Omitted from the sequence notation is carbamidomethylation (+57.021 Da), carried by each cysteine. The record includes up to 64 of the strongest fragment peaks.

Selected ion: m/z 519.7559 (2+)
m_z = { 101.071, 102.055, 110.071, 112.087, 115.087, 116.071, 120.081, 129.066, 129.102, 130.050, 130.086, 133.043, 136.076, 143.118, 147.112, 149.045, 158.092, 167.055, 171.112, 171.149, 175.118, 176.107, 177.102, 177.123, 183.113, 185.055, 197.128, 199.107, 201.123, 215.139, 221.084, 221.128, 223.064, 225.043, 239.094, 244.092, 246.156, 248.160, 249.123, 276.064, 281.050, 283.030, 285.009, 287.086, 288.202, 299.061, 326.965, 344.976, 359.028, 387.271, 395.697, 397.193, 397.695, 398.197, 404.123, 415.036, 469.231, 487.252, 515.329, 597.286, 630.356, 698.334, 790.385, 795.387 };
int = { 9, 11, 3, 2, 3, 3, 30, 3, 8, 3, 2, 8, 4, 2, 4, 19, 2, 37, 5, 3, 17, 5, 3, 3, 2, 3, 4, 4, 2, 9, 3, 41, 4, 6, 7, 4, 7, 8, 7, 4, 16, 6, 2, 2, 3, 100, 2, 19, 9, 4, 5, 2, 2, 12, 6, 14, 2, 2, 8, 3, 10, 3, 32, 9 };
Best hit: TFCDQVIR
ID confidence: secure
Other candidates: none in contention
Calculated monoisotopic mass: 1037.4964 Da; Matched intensity: 32%; Cleavages seen: 7 of 7; Source protein: Glucose-6-phosphate isomerase (bma-gpi-1, A0A0I9NC48); Protein positions: 502-509; Species: Brugia malayi; Precursor neutral mass: 1037.497 Da; Residues the ladder does not order: none
Peak annotations: 101.071 = Imm-Q, 112.087 = Imm-R-NH3, 120.081 = Imm-F, 133.043 = Imm-C(cam), 158.092 = y1-NH3, 175.118 = y1, 221.128 = a2, 249.123 = b2, 288.202 = y2, 387.271 = y3, 395.697 = y6 2+, 404.123 = int(CDQ), 469.231 = y7 2+, 515.329 = y4, 630.356 = y5, 790.385 = y6

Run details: Species of origin: Brugia malayi. Recorded for this sample: material: whole worms; time: adult male; treatment: PNGase F deglycosylation in 18O water; extract: total tryptic peptides (no enrichment). Proteins were subjected to digestion with trypsin. Mass spectrometer: Q Exactive.